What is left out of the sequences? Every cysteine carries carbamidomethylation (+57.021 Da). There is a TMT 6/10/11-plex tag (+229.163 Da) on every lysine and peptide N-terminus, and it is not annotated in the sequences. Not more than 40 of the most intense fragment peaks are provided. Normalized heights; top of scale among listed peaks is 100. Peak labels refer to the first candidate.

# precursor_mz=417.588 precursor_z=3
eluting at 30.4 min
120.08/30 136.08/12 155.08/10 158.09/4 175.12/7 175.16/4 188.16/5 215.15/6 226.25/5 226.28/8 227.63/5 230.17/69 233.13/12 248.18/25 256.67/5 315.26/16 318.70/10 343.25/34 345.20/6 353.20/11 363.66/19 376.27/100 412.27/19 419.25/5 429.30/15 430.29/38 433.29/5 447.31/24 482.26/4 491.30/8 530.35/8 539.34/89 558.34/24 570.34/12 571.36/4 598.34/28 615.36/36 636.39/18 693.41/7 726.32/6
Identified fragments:
376.27 → y1
539.34 → y2
636.39 → y3
318.70 → y3 2+
693.41 → y4
343.25 → b1
430.29 → b2
558.34 → b3
615.36 → b4
412.27 → b2-H2O
598.34 → b4-NH3
315.26 → a1
530.35 → a3
155.08 → int GP
136.08 → immonium Y
230.17 → tag ion
Candidate peptides:
  ISQGPYK | very high, 99%
Modified residues: only the fixed ones | Chemical formula: C52[13C]8H97N11[15N]2O15 | Theoretical neutral mass: 1249.7436 Da | Explained intensity: 69% | Backbone bonds with an ion: 6 of 6 | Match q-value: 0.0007 | Order not fixed by the main ion series: none

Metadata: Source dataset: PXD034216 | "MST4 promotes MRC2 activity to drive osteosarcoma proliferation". The sample material stems from Homo sapiens. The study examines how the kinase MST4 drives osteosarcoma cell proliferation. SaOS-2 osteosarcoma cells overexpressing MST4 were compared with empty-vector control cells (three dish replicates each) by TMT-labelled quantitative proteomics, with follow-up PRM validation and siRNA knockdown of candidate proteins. Recorded for this sample: strain: SaOS-2; material: osteosarcoma cells; tmt mix: MST4 overexpression and empty vector control, three replicates each. Proteolysis was carried out with trypsin. Setup: Orbitrap Fusion, HCD.